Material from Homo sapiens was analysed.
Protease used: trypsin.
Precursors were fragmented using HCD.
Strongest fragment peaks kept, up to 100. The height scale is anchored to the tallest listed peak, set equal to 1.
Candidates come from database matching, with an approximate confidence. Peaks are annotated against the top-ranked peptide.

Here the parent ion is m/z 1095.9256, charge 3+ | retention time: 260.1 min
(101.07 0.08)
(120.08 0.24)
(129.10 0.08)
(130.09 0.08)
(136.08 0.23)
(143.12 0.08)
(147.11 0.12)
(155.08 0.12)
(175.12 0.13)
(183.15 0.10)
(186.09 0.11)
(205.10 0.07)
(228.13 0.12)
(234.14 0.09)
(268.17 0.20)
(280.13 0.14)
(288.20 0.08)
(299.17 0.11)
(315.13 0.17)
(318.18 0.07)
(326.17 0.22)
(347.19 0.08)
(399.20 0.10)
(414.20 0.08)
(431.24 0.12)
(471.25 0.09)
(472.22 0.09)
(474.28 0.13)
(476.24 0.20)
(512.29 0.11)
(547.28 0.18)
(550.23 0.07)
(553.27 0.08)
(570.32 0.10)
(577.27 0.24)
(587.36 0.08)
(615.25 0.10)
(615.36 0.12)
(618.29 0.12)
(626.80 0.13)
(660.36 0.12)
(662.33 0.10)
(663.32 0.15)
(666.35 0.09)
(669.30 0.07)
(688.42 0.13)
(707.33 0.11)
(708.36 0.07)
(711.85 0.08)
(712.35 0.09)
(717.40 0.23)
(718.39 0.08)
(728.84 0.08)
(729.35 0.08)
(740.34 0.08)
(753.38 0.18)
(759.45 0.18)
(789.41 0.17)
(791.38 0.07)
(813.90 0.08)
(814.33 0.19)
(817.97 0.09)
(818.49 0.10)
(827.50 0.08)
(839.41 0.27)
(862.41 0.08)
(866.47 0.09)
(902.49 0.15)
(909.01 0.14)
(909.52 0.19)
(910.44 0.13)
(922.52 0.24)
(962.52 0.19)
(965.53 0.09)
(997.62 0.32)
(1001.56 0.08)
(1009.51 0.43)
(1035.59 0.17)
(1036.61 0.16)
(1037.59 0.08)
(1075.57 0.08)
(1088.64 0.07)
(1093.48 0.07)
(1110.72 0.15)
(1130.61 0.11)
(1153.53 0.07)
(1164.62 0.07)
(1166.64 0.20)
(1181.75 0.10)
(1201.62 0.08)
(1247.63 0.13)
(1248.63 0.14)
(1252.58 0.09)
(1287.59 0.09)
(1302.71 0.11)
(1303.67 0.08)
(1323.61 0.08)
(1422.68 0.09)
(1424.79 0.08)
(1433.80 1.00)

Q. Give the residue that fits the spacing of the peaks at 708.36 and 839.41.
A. The interval measures 131.05 and matches methionine (M), residue mass 131.04.

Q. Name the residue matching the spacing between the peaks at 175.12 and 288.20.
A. The gap comes to 113.08. The residue that fits is leucine or isoleucine (L/I), residue mass 113.08.

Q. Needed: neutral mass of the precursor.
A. Take the m/z, subtract 1.00728, multiply what remains by 3, and you get 3284.755 Da.

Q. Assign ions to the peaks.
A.
175.12: y1
288.20: y2
474.28: y3
587.36: y4
688.42: y5
759.45: y6
922.52: y7
1035.59: y8
1166.64: y9
1433.80: y12
717.40: y12++
268.17: b3
708.36: b7
839.41: b8
910.44: b9
1009.51: b10
1323.61: b13
1422.68: b14
660.36: y11-NH3++
1037.59: y18-H2O++
1130.61: y20-NH3++
476.24: b5-NH3
143.12: a2
228.13: int(AVG)
315.13: int(GQE)
318.18: int(FGL)
399.20: int(PGLM)
414.20: int(VGQE)
512.29: int(PGLML)
669.30: int(PPQSQM)
101.07: Imm-Q
120.08: Imm-F
136.08: Imm-Y

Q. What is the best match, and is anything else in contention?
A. GIPPQSQMAVGQEVFGLLPGLMLYATLWLR, 99%

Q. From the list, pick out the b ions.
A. b3, b7, b8, b9, b10, b13 and b14.

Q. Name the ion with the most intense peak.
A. The annotation at m/z 1433.80 is y12, which stands for the last 12 residues (PGLMLYATLWLR), charge 1+.

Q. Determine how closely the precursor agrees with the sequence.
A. The calculated m/z comes out at 1095.9224, for an error of +2.9 ppm.